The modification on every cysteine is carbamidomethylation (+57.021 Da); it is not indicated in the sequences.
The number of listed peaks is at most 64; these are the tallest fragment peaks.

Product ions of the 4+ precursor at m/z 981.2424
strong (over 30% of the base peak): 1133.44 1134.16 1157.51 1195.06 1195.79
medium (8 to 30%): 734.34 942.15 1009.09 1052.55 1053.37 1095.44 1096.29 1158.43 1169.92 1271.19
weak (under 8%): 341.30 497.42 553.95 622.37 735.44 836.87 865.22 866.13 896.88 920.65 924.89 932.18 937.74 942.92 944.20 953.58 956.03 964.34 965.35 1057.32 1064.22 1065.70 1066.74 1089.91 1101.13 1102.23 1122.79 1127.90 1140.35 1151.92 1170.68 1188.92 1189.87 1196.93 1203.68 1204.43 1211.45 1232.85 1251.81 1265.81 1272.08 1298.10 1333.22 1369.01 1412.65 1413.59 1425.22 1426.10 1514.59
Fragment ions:
m/z 341.30: b4
m/z 553.95: y9 2+
m/z 622.37: b7-NH3
m/z 734.34: y6
m/z 735.44: y6 isotope
m/z 896.88: b18 2+
m/z 942.15: y26 3+
m/z 1052.55: y29 3+
m/z 1065.70: y19 2+
m/z 1095.44: y30 3+
m/z 1101.13: y20 2+
m/z 1133.44: y31 3+
m/z 1169.92: y21 2+
m/z 1195.06: b24 2+ or y33 3+
Top candidate: IGGILANEMTVDDAALHAAIIAINEAIDKEDPEETMK
Conf.: 90%
Molecular formula: C168H277N43O60S2
Matched intensity: 34%
Bonds covered: 10 of 36
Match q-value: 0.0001
Neutral mass: 3920.940 Da

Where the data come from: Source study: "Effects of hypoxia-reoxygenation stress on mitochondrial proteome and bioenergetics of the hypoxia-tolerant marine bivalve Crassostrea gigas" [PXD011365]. Sample species: Magallana gigas. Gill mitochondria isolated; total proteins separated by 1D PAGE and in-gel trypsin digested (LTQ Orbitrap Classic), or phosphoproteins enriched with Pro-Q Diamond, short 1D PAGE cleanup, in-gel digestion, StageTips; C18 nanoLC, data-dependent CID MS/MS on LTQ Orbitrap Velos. Experimental condition: material: gill mitochondria; extract: phosphoprotein-enriched mitochondrial proteins. The peptides come from proteins digested with trypsin. MS2 resolution: low (0.5 m/z tolerance).